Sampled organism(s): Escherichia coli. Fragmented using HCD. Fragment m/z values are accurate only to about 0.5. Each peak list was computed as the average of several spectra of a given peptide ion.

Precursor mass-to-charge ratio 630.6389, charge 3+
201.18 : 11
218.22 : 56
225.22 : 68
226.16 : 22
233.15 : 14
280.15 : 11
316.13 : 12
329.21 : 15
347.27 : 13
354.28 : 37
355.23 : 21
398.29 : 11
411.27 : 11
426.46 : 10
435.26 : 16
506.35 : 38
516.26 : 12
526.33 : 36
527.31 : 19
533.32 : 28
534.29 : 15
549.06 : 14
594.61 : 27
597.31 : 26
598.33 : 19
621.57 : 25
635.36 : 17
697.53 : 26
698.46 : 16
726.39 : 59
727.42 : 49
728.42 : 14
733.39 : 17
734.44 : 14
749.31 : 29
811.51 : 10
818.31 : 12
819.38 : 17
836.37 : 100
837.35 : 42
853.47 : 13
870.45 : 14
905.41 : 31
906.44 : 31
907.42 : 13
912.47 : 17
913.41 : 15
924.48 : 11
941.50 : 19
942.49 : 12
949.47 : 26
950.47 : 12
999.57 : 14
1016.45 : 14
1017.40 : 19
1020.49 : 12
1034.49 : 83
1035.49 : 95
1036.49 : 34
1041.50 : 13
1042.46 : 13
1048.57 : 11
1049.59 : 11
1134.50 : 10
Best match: LAAGLNSENALSNEAMER
Probability: 99%
Modified residues: none
Chemical formula: C76H128N24O30S
Calculated mass: 1888.8949 Da
Intensity explained: 29%
Bonds covered: 9 of 17
Taxon: Escherichia coli
Peak identities: {"y3^2": 218.22, "y3": 435.26, "y4": 506.35, "y5": 635.36, "y6": 749.31, "y7-18 or y15^2": 818.31, "y7-17": 819.38, "y7": 836.37, "y7 13C": 837.35, "y16^2": 853.47, "b9": 870.45, "b10": 941.50, "b10 13C": 942.49, "y8": 949.47, "y8 13C": 950.47, "y9": 1020.49, "y10": 1134.50}